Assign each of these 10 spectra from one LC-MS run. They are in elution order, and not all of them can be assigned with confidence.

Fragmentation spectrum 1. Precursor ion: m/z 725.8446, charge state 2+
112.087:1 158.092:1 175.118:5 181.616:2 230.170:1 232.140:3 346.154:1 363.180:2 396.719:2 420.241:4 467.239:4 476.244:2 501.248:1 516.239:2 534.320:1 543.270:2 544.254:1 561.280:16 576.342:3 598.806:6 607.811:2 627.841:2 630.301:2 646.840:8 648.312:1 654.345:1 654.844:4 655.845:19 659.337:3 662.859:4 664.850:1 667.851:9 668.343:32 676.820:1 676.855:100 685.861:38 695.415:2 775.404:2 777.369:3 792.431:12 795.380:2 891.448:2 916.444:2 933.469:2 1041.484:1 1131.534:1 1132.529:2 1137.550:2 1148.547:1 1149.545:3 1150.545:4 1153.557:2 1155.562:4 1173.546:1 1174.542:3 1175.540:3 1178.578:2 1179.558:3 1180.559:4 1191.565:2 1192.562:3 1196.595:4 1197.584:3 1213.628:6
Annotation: 175.118 y1 +R; 232.140 y2 +G; 363.180 y3 +M; 561.280 y5 +PT; 420.241 b1 +[TMTpro]-D; 576.342 b2 +R; 158.092 y1-NH3; 346.154 y3-NH3; 543.270 y5-H2O; 544.254 y5-NH3; 630.301 y6-H3PO4; 777.369 y7-H3PO4; 933.469 y8-H3PO4; 467.239 y8-H3PO4++; 792.431 b4-H3PO4; 396.719 b4-H3PO4++; 695.415 a3; 676.855 p-H3PO4++; 112.087 immonium R-NH3
First choice: [TMTpro]-DRFS[Phospho]PTMGR
Est. probability: 99%

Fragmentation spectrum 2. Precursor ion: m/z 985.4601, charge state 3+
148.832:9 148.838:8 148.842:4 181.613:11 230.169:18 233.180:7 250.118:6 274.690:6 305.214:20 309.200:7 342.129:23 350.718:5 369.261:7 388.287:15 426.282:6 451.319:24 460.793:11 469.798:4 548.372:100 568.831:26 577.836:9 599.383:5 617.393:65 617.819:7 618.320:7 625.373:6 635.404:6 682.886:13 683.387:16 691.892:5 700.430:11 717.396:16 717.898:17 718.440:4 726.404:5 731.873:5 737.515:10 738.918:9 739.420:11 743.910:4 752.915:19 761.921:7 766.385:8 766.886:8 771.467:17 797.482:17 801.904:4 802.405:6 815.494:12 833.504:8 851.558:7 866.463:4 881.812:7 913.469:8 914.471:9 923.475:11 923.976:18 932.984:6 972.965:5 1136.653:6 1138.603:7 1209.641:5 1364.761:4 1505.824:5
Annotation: 451.319 y1 +K[TMTpro]; 548.372 y2 +P; 274.690 y2++; 913.469 y5 +PTS[Phospho]; 737.515 b1 +[TMTpro]-K[TMTpro]; 369.261 b1++; 851.558 b2 +N; 426.282 b2++; 617.819 b5++ +S[Phospho]TD; 731.873 b7++ +LD; 617.393 y3-H3PO4; 309.200 y3-H3PO4++; 718.440 y4-H3PO4; 815.494 y5-H3PO4; 460.793 b3-H3PO4++; 1136.653 b5-H3PO4; 568.831 b5-H3PO4++; 625.373 b6-H3PO4++; 1364.761 b7-H3PO4; 682.886 b7-H3PO4++; 766.385 b8-H3PO4++; 801.904 b9-H3PO4++; 342.129 int PED; 305.214 cleaved tag; 618.320 b5++ M+1; 683.387 b7-H3PO4++ M+1; 766.886 b8-H3PO4++ M+1; 802.405 b9-H3PO4++ M+1; 914.471 y5 M+1
First choice: [TMTpro]-K[TMTpro]NS[Phospho]TDLDS[Phospho]APEDPTS[Phospho]PK[TMTpro]
Est. probability: 65%
Competing matches: [TMTpro]-K[TMTpro]NST[Phospho]DLDS[Phospho]APEDPTS[Phospho]PK[TMTpro] (25%); [TMTpro]-K[TMTpro]NS[Phospho]TDLDS[Phospho]APEDPT[Phospho]SPK[TMTpro] (5%)
These differ only in where the modification sits.

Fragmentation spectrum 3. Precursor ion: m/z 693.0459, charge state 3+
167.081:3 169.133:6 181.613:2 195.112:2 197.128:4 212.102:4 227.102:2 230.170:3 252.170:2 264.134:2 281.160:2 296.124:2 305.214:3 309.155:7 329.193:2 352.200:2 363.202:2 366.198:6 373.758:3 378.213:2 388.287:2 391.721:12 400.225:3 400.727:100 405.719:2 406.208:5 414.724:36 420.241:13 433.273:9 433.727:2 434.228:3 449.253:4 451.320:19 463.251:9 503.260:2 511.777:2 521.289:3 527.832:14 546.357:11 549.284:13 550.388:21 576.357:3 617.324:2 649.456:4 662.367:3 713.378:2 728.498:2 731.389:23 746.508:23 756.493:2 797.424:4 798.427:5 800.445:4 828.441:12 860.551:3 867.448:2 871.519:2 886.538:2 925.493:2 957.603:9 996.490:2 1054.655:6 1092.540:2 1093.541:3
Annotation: 451.320 y1 +K[TMTpro]; 550.388 y2 +V; 649.456 y3 +V; 746.508 y4 +P; 373.758 y4++; 860.551 y5 +N; 957.603 y6 +P; 1054.655 y7 +P; 527.832 y7++; 576.357 y8++ +P; 420.241 b1 +[TMTpro]-D; 549.284 b2 +E; 662.367 b3 +I; 728.498 y4-H2O; 731.389 b4-H3PO4; 828.441 b5-H3PO4; 925.493 b6-H3PO4; 521.289 a2; 309.155 int PPN; 406.208 int PPPN; 503.260 int PPPPN; 305.214 cleaved tag
First choice: [TMTpro]-DEIS[Phospho]PPPPNPVVK[TMTpro]
Est. probability: 99%

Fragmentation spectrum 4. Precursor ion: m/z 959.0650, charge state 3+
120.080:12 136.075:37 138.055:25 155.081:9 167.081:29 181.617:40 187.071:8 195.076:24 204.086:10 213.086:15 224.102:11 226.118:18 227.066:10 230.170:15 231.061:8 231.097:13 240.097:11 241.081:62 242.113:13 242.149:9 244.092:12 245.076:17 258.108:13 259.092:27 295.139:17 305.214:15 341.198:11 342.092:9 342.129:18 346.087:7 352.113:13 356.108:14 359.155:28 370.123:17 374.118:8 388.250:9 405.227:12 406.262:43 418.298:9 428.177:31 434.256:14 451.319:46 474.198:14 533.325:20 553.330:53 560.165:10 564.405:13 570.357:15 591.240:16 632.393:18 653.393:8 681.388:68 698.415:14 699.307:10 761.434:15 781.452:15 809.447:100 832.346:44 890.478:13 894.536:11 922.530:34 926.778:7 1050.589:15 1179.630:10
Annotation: 359.155 y3 +PQD; 406.262 b1 +[TMTpro]-T; 553.330 b2 +F; 681.388 b3 +Q; 809.447 b4 +Q; 922.530 b5 +I; 1050.589 b6 +Q; 1179.630 b7 +E; 244.092 y2-H2O; 245.076 y2-NH3; 342.129 y3-NH3; 428.177 y4-H3PO4; 591.240 y5-H3PO4; 832.346 y8-H3PO4; 653.393 a3; 781.452 a4; 894.536 a5; 155.081 int PG; 224.102 int PGS-H2O; 226.118 int PQ; 231.061 int DD; 231.097 int EE-CO; 240.097 int QE-H2O; 241.081 int EE-H2O; 242.113 int PGS; 242.149 int QI; 258.108 int QE; 259.092 int EE; 346.087 int DDD; 356.108 int EED-H2O; 374.118 int EED; 120.080 immonium F; 136.075 immonium Y; 305.214 cleaved tag
First choice: [TMTpro]-TFQQIQEEEDDDYPGSYS[Phospho]PQD
Est. probability: 98%

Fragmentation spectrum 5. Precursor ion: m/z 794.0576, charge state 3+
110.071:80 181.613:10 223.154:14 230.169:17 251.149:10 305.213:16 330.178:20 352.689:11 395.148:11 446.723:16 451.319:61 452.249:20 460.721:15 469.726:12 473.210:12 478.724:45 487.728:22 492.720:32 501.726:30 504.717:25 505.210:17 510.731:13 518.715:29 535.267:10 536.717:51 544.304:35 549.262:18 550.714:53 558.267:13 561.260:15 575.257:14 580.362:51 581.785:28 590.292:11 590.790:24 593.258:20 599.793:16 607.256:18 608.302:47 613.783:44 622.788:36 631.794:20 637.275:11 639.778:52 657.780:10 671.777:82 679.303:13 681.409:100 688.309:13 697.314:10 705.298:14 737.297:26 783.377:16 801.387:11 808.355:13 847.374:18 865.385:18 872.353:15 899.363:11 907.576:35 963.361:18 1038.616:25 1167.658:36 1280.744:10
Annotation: 451.319 y1 +K[TMTpro]; 580.362 y2 +E; 681.409 y3 +T; 907.576 y5 +IL; 1038.616 y6 +M; 1167.658 y7 +E; 1280.744 y8 +I; 452.249 b1 +[TMTpro]-M[Oxidation]; 963.361 b5; 550.714 b6++ +H; 607.256 b7++ +I; 671.777 b8++ +E; 737.297 b9++ +M; 608.302 b3-H3PO4; 865.385 b5-H3PO4; 899.363 b5-CH4SO; 501.726 b6-H3PO4++; 558.267 b7-H3PO4++; 622.788 b8-H3PO4++; 688.309 b9-H3PO4++; 801.387 b11-H3PO4++; 223.154 int HI-CO; 251.149 int HI; 395.148 int PC[Carbamidomethyl]H; 637.275 int PC[Carbamidomethyl]HIE; 110.071 immonium H; 305.213 cleaved tag
First choice: [TMTpro]-M[Oxidation]SS[Phospho]PC[Carbamidomethyl]HIEMILTEK[TMTpro]
Est. probability: 80%
Competing matches: [TMTpro]-M[Oxidation]S[Phospho]SPC[Carbamidomethyl]HIEMILTEK[TMTpro] (15%)
These differ only in where the modification sits.

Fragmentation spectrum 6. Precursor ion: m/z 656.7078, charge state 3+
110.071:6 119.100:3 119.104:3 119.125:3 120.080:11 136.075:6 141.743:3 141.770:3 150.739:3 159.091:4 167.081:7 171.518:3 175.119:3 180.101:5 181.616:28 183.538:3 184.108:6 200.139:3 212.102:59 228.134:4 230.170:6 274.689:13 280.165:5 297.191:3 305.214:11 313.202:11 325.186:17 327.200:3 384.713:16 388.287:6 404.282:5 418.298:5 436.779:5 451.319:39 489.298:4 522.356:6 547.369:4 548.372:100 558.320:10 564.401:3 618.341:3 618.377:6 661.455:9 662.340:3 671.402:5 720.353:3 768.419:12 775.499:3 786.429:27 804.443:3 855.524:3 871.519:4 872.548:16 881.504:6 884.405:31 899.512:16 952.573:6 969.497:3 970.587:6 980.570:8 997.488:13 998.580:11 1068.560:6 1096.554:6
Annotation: 451.319 y1 +K[TMTpro]; 548.372 y2 +P; 274.689 y2++; 661.455 y3 +L; 775.499 y4 +N; 872.548 y5 +P; 436.779 y5++; 489.298 b2 +[TMTpro]-PS; 884.405 b5 +S[Phospho]LD; 997.488 b6 +L; 1096.554 b7 +V; 855.524 y5-NH3; 558.320 b3-H3PO4; 671.402 b4-H3PO4; 786.429 b5-H3PO4; 899.512 b6-H3PO4; 998.580 b7-H3PO4; 969.497 a6; 1068.560 a7; 184.108 int PN-CO; 200.139 int NL-CO; 212.102 int PN; 228.134 int NL; 325.186 int PNL; 305.214 cleaved tag
First choice: [TMTpro]-PSS[Phospho]LDLVPNLPK[TMTpro]
Est. probability: 95%

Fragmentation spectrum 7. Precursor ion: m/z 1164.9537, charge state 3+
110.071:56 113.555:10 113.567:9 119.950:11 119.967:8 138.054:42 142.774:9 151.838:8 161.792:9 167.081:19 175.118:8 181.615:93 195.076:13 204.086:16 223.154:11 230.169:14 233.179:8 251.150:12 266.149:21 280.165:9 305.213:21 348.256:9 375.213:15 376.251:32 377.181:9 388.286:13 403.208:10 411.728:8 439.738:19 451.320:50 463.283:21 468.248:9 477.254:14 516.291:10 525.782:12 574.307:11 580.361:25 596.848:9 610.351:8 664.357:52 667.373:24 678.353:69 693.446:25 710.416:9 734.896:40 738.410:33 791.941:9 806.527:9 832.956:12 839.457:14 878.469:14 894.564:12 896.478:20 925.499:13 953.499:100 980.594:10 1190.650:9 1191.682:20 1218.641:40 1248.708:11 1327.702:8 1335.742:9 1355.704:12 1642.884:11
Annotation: 451.320 y1 +K[TMTpro]; 580.361 y2 +E; 693.446 y3 +L; 806.527 y4 +L; 980.594 y6 +SS; 1191.682 y9 +PGG; 1248.708 y10 +G; 1335.742 y11 +S; 376.251 b1 +[TMTpro]-A; 463.283 b2 +S; 610.351 b3 +F; 667.373 b4 +G; 738.410 b5 +A; 839.457 b6 +T; 896.478 b7 +G; 953.499 b8 +G; 1218.641 b11 +PPA; 1355.704 b12 +H; 678.353 b12++; 734.896 b13++ +L; 878.469 b7-H2O; 832.956 b15-H3PO4++; 348.256 a1; 710.416 a5; 925.499 a8; 1190.650 a11; 1327.702 a12; 223.154 int HL-CO; 251.150 int HL; 266.149 int PPA; 377.181 int FGAT; 403.208 int PPAH; 516.291 int PPAHL; 110.071 immonium H; 305.213 cleaved tag
First choice: [TMTpro]-ASFGATGGPPAHLLT[Phospho]PSPLSGPGGSSLLEK[TMTpro] via the M+1 peak
Est. probability: 90%
Competing matches: [TMTpro]-ASFGATGGPPAHLLTPS[Phospho]PLSGPGGSSLLEK[TMTpro] via the M+1 peak (5%)
These differ only in where the modification sits.

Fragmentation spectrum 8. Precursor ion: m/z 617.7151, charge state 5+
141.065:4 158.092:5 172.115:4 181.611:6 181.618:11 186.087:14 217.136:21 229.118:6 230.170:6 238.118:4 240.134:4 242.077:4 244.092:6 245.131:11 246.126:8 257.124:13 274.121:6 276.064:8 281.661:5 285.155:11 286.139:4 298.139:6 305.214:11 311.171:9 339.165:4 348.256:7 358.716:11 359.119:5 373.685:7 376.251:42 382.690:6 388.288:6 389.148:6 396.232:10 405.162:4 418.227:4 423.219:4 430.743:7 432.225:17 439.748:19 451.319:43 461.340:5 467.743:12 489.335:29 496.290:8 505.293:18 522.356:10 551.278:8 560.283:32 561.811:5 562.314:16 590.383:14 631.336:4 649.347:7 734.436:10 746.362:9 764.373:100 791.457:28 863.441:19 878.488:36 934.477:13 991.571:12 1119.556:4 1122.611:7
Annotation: 451.319 y1 +K[TMTpro]; 522.356 y2 +A; 734.436 y4 +ET[Dehydrated]; 791.457 y5 +G; 396.232 y5++; 878.488 y6 +S; 439.748 y6++; 991.571 y7 +L; 496.290 y7++; 1122.611 y8 +M; 561.811 y8++; 376.251 b1 +[TMTpro]-A; 505.293 b2 +E; 562.314 b3 +G; 649.347 b4 +S; 764.373 b5 +D; 863.441 b6 +V; 934.477 b7 +A; 1119.556 b9 +NA; 358.716 y4-H2O++; 430.743 y6-H2O++; 631.336 b4-H2O; 746.362 b5-H2O; 348.256 a1; 158.092 int AN-CO; 186.087 int AN; 217.136 int IM-CO; 229.118 int LD; 244.092 int DGA; 245.131 int IM; 246.126 int C[Carbamidomethyl]I-CO; 257.124 int ANA; 274.121 int C[Carbamidomethyl]I; 276.064 int DC[Carbamidomethyl]; 285.155 int VAN; 286.139 int DVA; 359.119 int DGAD; 389.148 int DC[Carbamidomethyl]I; 405.162 int C[Carbamidomethyl]IM; 305.214 cleaved tag
First choice: [TMTpro]-AEGSDVANAVLDGADC[Carbamidomethyl]IMLSGET[Dehydrated]AK[TMTpro]
Est. probability: 60%
Competing matches: [TMTpro]-AEGSDVANAVLDGADC[Carbamidomethyl]IMLSGE[Dehydrated]TAK[TMTpro] (25%); something else (15%)
These differ only in where the modification sits.

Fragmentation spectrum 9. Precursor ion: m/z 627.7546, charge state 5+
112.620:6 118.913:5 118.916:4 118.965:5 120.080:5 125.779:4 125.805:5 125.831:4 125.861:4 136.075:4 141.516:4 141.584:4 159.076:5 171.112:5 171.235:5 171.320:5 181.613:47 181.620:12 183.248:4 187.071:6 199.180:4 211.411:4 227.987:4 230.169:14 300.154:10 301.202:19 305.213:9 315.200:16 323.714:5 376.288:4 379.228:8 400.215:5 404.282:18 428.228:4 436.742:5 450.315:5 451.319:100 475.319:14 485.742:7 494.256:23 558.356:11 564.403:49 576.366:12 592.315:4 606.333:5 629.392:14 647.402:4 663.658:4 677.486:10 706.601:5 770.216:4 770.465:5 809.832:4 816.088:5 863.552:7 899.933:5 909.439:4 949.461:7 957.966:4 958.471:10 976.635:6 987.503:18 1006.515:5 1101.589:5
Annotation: nothing assigned
First choice: none found

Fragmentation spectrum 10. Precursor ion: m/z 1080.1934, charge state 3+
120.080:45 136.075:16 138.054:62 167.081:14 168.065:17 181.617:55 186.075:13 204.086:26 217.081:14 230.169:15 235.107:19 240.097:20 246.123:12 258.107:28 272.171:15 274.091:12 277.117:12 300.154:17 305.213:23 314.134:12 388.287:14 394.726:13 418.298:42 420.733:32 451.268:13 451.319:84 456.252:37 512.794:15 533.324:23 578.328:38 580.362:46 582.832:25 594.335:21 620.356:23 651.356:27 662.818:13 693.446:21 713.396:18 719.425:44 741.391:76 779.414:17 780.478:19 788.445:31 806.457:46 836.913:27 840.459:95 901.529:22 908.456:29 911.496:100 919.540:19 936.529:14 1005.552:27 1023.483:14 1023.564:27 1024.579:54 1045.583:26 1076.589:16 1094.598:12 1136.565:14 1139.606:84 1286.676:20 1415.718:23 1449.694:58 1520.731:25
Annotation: 451.319 y1 +K[TMTpro]; 580.362 y2 +E; 693.446 y3 +L; 780.478 y4 +S; 418.298 b1 +[TMTpro]-L; 578.328 b2 +C[Carbamidomethyl]; 741.391 b3 +Y; 840.459 b4 +V; 911.496 b5 +A; 1024.579 b6 +L; 1139.606 b7 +D; 1286.676 b8 +F; 1415.718 b9 +E; 936.529 y6-H3PO4; 1023.564 y7-H3PO4; 1094.598 y8-H3PO4; 713.396 a3; 240.097 int EQ-H2O; 258.107 int EQ; 277.117 int FE; 300.154 int ALD; 120.080 immonium F; 136.075 immonium Y; 305.213 cleaved tag
First choice: [TMTpro]-LC[Carbamidomethyl]YVALDFEQEMATAASSS[Phospho]SLEK[TMTpro]
Est. probability: 60%
Competing matches: [TMTpro]-LC[Carbamidomethyl]YVALDFEQEMATAASS[Phospho]SSLEK[TMTpro] (35%)
These differ only in where the modification sits.

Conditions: The sample material stems from Homo sapiens. The study asks how inhibition of Aurora kinase B with barasertib changes protein phosphorylation in wild-type and Cdh1 mutant RPE1 cells. Conditions were multiplexed with TMT16 labelling, and phosphopeptides were enriched and analysed; both runs hold the pooled labelled mix. Conditions of this sample: strain: RPE1; material: cells; tmt mix: wild type and Cdh1 mutant, barasertib and untreated. Cleaved with trypsin. The fragmentation method was HCD, and the measurements were made on Orbitrap Eclipse.